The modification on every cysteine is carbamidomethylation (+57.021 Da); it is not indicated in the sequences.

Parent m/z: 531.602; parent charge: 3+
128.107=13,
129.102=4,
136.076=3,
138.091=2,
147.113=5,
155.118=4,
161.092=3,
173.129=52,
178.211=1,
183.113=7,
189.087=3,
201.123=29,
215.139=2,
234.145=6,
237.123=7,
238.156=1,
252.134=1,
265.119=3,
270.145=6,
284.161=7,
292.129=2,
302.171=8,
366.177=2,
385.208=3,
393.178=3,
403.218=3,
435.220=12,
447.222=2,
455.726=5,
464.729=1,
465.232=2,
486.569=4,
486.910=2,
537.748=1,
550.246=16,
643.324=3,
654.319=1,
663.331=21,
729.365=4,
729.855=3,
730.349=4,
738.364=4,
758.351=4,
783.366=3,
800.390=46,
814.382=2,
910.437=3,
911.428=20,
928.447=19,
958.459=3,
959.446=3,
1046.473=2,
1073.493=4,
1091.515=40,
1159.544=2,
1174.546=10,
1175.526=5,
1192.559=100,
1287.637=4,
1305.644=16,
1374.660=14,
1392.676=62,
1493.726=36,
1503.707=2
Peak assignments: 129.102: y1-H2O, 136.076: Y immonium, 147.113: y1, 161.092: int TS-CO, 173.129: a2, 183.113: b2-H2O, 189.087: int TS, 201.123: b2, 215.139: int IT, 234.145: y2, 237.123: int TY-CO, 265.119: int TY, 270.145: b3-H2O, 284.161: int TSI-H2O, 292.129: int YQ, 302.171: int TSI, 366.177: int HLD, 393.178: int TYQ, 403.218: int TSIT, 435.220: y4, 455.726: y8-H2O^2, 464.729: y8^2, 465.232: int SITY, 537.748: y9-NH3^2, 550.246: y5, 663.331: y6, 738.364: y13-H2O^2, 783.366: y7-NH3, 800.390: y7, 910.437: y8-H2O, 911.428: y8-NH3, 928.447: y8, 1073.493: y9-H2O, 1091.515: y9, 1174.546: y10-H2O, 1175.526: y10-NH3, 1192.559: y10, 1287.637: y11-H2O, 1305.644: y11, 1374.660: y12-H2O, 1392.676: y12, 1493.726: y13
Proposed sequence: VTSITYQHLDSNSK, confident, 99%
Molecular formula: C68H109N19O25; Calculated mass: 1591.7842 Da; Explained intensity: 90%; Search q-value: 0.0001; Protein match: 28S ribosomal protein S22, mitochondrial (LOC113491756, A0A7E5V8U9); Protein positions: 227-240; Species: Trichoplusia ni

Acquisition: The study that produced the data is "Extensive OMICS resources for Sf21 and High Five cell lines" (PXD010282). Species in the dataset: Spodoptera frugiperda and Trichoplusia ni. Conditions of this sample: strain: High Five; material: cells; extract: tryptic peptides, high pH reversed-phase prefractionated; method: MaxQuant Andromeda peak list, HCD FTMS. Cleaved with trypsin. Processing: isotope clusters collapsed and converted to charge 1; other peaks left as measured.